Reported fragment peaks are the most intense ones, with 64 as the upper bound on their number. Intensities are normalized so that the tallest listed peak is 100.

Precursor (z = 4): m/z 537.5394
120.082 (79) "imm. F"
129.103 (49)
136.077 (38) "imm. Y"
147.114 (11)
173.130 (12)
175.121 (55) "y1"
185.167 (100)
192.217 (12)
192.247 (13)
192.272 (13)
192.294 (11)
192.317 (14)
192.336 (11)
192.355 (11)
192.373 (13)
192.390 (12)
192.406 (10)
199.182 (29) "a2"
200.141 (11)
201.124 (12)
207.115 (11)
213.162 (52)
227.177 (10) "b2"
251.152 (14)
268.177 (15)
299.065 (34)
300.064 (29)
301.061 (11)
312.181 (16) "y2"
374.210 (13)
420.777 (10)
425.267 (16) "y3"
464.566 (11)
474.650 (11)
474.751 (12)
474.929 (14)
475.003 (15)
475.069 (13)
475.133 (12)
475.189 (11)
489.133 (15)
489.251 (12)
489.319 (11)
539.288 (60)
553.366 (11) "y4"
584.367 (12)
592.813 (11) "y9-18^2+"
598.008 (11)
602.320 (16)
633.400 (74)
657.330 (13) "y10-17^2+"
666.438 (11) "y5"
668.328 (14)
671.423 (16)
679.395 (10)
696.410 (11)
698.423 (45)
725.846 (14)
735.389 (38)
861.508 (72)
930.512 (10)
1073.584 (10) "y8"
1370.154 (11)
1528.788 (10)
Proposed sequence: ILSFIQDQEEDYLKLHR [fairly high]
Error: +10.5 ppm; Backbone bonds with an ion: 7 of 16; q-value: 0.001; Protein's organism: Homo sapiens; Observed mass: 2146.128 Da

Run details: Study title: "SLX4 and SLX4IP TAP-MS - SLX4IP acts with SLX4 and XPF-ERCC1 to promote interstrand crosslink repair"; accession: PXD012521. The sample was obtained from Homo sapiens. Recorded for this sample: strain: HEK293T; material: cells; treatment: mitomycin C; dose: 100 ng/ml; time: 24 h; extract: tandem affinity purification (streptavidin and S-protein beads). The digesting enzyme was trypsin. Spectra were recorded on Q Exactive using HCD fragmentation.